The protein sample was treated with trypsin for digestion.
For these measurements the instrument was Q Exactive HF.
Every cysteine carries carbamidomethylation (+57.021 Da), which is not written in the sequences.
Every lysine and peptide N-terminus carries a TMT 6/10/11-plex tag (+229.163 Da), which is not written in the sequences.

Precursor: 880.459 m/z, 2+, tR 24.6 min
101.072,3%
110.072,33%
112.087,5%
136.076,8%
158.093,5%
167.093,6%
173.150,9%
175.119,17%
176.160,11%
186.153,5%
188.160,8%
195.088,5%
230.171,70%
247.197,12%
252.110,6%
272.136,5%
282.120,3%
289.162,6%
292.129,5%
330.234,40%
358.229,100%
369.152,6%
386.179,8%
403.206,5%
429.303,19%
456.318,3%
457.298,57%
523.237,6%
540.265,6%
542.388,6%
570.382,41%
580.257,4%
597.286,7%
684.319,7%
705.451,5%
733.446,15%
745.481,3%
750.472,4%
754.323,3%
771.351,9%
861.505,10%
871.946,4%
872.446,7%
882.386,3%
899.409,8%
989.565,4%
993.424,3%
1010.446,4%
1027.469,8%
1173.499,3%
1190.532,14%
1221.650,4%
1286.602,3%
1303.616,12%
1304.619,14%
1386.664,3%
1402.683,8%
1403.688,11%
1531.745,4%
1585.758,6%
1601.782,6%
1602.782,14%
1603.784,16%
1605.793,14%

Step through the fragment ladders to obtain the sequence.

At charge 2+, a precursor m/z of 880.459 gives a neutral mass of 1758.903 Da.

y ladder (C-terminus first), start = water + proton (19.018):
y1 175.119: +156.101 = R
y2 289.162: +114.043 = N
y3 403.206: +114.044 = N
y4 540.265: +137.059 = H
y5 597.286: +57.021 = G
y6 684.319: +87.033 = S
y7 771.351: +87.032 = S
y8 899.409: +128.058 = Q
y9 1027.469: +128.060 = Q
y10 1190.532: +163.063 = Y
y11 1303.616: +113.084 = L/I
y12 1402.683: +99.067 = V
What is left from the last y ion to MH+: 357.23 = Q with the terminal +229.16

b series from the N-terminal end, starting value H+ (1.007):
b1 358.229: +357.222 = Q with the terminal +229.16
b2 457.298: +99.069 = V
b3 570.382: +113.084 = L/I
b4 733.446: +163.064 = Y
b5 861.505: +128.059 = Q
b6 989.565: +128.060 = Q

matched_peptide = QVLYQQSSGHNNR; calculated_mass = 1758.896 Da. Telling L from I takes more than these masses.

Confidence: 0.99
Fragment ions:
* 101.07 = immonium Q
* 110.07 = immonium H
* 112.09 = immonium R-17
* 136.08 = immonium Y
* 158.09 = y1-17
* 167.09 = int(GH-28)
* 175.12 = y1
* 195.09 = int(GH)
* 230.17 = intact tag
* 252.11 = int(HN)
* 272.14 = y2-17
* 282.12 = int(SGH)
* 289.16 = y2
* 292.13 = int(YQ)
* 330.23 = a1
* 358.23 = b1
* 369.15 = int(SSGH)
* 386.18 = y7^2+
* 403.21 = y3
* 429.30 = a2
* 457.30 = b2
* 523.24 = y4-17
* 540.27 = y4
* 542.39 = a3
* 570.38 = b3
* 580.26 = y5-17
* 597.29 = y5
* 684.32 = y6
* 705.45 = a4
* 733.45 = b4
* 754.32 = y7-17
* 771.35 = y7
* 861.51 = b5
* 871.95 = p-17^2+
* 872.45 = p-17^2+ M+1
* 882.39 = y8-17
* 899.41 = y8
* 989.57 = b6
* 1010.45 = y9-17
* 1027.47 = y9
* 1173.50 = y10-17
* 1190.53 = y10
* 1303.62 = y11
* 1304.62 = y11 M+1
* 1402.68 = y12
* 1403.69 = y12 M+1